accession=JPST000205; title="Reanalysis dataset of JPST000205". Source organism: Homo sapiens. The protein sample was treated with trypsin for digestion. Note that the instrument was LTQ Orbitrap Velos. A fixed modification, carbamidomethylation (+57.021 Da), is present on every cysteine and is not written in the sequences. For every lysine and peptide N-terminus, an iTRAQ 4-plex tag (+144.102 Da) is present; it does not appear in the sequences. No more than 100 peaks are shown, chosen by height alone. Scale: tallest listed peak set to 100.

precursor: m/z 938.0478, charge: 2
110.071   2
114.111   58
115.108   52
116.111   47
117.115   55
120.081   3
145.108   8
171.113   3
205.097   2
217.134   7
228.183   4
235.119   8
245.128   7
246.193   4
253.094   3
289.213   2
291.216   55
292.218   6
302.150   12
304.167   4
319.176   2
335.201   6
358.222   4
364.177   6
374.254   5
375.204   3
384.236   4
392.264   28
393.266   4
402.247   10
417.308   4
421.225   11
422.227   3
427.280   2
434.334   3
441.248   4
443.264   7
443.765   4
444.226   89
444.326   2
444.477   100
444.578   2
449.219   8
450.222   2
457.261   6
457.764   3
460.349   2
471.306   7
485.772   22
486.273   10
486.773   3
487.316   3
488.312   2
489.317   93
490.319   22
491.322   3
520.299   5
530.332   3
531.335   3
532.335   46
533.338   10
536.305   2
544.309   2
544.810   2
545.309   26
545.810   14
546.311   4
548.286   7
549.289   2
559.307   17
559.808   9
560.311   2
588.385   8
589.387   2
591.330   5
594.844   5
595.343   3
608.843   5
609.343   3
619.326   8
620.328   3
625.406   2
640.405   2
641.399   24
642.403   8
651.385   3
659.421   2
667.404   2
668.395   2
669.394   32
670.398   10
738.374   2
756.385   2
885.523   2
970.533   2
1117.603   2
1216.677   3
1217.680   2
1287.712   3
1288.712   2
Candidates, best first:
- KDHPFGFVAVPTK	confident, 99%
PTMs: only the fixed ones | Elemental formula: C81[13C]9H139N20[15N]3O20 | Calculated mass: 1874.0780 Da | Bonds covered: 10 of 12 | Organism: Homo sapiens | Order taken from the database: P4-G6
Interpreted peaks: 110.071 = Imm-H, 114.111 = reporter ion, 115.108 = reporter ion, 116.111 = reporter ion, 117.115 = reporter ion, 120.081 = Imm-F, 145.108 = cleaved tag, 171.113 = int(VA), 205.097 = int(FG), 217.134 = int(PF-CO), 235.119 = int(HP), 245.128 = int(PF), 253.094 = int(DH), 291.216 = y1, 292.218 = y1 isotope, 302.150 = int(PFG), 304.167 = int(GFV), 374.254 = y2-H2O, 375.204 = int(GFVA), 392.264 = y2, 393.266 = y2 isotope, 417.308 = b1, 449.219 = int(PFGF), 450.222 = int(PFGF) isotope, 471.306 = y3-H2O, 485.772 = b6^2, 486.273 = b6^2 isotope, 486.773 = b6^2 2nd isotope, 489.317 = y3, 490.319 = y3 isotope, 491.322 = y3 2nd isotope, 532.335 = b2, 533.338 = b2 isotope, 548.286 = int(PFGFV), 549.289 = int(PFGFV) isotope, 559.307 = b7^2, 559.808 = b7^2 isotope, 560.311 = b7^2 2nd isotope, 588.385 = y4, 589.387 = y4 isotope, 594.844 = y10-H2O^2, 595.343 = y10-H2O^2 isotope, 608.843 = b8^2, 609.343 = b8^2 isotope, 619.326 = int(PFGFVA), 620.328 = int(PFGFVA) isotope, 641.399 = a3, 642.403 = a3 isotope, 651.385 = b3-H2O, 659.421 = y5, 669.394 = b3, 670.398 = b3 isotope, 970.533 = b6, 1117.603 = b7, 1216.677 = b8, 1217.680 = b8 isotope, 1287.712 = b9, 1288.712 = b9 isotope